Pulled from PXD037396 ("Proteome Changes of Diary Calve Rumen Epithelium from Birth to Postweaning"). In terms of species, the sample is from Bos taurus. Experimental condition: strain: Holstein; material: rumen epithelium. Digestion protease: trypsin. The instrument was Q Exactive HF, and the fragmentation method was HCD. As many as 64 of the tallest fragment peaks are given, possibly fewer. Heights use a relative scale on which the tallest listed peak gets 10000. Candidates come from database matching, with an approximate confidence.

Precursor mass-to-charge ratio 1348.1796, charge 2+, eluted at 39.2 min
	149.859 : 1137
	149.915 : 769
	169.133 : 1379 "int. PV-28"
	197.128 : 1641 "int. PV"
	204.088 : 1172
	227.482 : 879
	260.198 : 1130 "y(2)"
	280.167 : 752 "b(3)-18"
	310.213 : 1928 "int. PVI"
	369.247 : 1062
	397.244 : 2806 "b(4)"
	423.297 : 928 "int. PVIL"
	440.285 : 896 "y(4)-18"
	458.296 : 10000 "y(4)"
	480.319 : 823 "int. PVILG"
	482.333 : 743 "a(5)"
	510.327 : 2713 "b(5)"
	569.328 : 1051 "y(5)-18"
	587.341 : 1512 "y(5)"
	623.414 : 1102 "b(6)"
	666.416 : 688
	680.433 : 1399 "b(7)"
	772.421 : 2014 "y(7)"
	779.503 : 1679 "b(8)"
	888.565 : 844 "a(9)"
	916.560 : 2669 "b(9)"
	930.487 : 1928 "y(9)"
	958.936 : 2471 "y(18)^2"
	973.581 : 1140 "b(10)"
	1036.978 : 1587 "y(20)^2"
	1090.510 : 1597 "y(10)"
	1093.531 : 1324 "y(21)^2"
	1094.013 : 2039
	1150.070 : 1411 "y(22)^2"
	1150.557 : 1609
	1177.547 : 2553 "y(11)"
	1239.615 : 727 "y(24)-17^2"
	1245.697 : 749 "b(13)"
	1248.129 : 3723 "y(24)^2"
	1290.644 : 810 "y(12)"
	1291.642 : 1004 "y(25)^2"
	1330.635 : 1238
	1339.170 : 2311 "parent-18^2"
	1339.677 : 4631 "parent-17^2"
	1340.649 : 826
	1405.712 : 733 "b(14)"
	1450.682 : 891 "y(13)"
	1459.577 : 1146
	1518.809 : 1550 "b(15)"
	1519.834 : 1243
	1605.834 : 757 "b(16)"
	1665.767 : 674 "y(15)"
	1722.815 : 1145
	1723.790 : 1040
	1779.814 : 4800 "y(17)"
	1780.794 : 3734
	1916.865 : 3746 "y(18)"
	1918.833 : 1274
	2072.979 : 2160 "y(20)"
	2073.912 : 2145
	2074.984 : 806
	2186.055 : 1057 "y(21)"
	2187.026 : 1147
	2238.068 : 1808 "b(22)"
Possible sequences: {"LSPVILGVHGGSQC(cam)LSC(cam)GTGQEPTLK": "near certain, 99%"}
PTMs: carbamidomethylation on C14 and carbamidomethylation on C17
Share of listed intensity explained: 77%
Bond coverage: 19 of 25
Source protein: Interleukin-1 (IL1F5, Q0VC52)
Location: 54-79
Order not shown by the fragments: P3-V4, S12-Q13, G18-T19, G20-Q21, P23-T24, L25-K26